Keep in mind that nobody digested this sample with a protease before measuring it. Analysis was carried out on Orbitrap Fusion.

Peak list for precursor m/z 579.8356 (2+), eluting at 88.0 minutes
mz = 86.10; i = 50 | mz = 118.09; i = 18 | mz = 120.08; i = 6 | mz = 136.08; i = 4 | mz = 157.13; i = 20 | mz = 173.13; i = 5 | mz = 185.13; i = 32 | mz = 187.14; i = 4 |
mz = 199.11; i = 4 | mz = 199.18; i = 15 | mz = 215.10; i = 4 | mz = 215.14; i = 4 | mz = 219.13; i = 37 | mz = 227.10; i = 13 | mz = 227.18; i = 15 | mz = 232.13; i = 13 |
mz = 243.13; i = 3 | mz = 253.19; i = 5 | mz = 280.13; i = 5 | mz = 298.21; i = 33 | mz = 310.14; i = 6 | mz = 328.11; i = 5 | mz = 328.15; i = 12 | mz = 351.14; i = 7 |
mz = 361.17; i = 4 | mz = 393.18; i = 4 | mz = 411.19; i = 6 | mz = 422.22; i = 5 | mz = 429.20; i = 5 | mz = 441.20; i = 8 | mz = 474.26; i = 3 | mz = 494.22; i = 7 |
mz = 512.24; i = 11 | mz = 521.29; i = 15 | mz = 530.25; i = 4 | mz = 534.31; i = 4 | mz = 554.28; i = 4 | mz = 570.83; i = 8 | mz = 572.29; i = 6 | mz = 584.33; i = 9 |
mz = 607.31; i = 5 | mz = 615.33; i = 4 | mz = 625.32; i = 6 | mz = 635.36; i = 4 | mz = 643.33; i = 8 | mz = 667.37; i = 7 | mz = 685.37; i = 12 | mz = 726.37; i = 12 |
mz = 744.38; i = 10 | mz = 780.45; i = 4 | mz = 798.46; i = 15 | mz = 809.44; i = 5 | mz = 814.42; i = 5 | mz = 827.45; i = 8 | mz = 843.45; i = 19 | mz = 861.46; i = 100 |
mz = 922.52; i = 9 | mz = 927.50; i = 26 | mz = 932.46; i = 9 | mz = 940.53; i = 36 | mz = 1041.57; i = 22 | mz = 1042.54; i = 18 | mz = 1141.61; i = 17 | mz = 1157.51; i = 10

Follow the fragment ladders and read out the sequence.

Since the precursor at m/z 579.8356 has charge 2+, its neutral mass is 1157.657 Da.

y series, C-terminal end first, starting from the mass of water plus a proton (19.018):
y1 118.09: +99.07 = V
y2 219.13: +101.04 = T
y 534.31: +315.18 = an unresolved gap
y 635.36: +101.05 = T
y 861.46: +226.10 = a gap (could be E + P, in either order)
Last y ion to MH+: 297.20 = an unresolved gap

The b series goes from the N-terminus, and its starting value is a proton (1.007):
b2 185.13: +184.12 = a gap (could be A + L/I, in either order)
b3 298.21: +113.08 = L/I
b 827.45: +529.24 = an unresolved gap
b 940.53: +113.08 = L/I
b 1041.57: +101.04 = T
What remains between the final b ion and the whole peptide (MH+, less water)? 99.08 = V

From b 827.45, y 534.31 and the neutral mass: 202.09 = a gap (could be A + M, or C + V, or T + T, in either order)

Partial sequence: (184.12 Da)L(226.10 Da)T(202.09 Da)LTV. Any L could be I.

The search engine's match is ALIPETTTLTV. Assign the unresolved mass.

184.12: AL, 184.121 by calculation
226.10: PE, 226.095 by calculation
202.09: TT, 202.095 by calculation
Whole peptide: calculated 1157.654 Da, measured 1157.657.

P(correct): 0.99
Fragment annotation:
- 118.09: y1
- 219.13: y2
- 534.31: y5
- 635.36: y6
- 861.46: y8
- 185.13: b2
- 298.21: b3
- 827.45: b8
- 940.53: b9
- 1041.57: b10
- 843.45: y8-H2O
- 809.44: b8-H2O
- 922.52: b9-H2O
- 157.13: a2
- 570.83: p-H2O++
- 187.14: TL-CO internal
- 199.11: PE-CO internal
- 215.14: TL internal
- 227.10: PE internal
- 310.14: PET-H2O internal
- 328.15: PET internal
- 429.20: PETT internal
- 530.25: PETTT internal
- 643.33: PETTTL internal
- 86.10: immonium L/I
Further peaks fit a co-eluting peptide: IILDETLENV/2 at m/z 579.82, with b2 227.18, y2 232.13, y3 361.17, y4 474.26, b5 584.33, b6 685.37, b7 798.46, b8 927.50, y8 932.46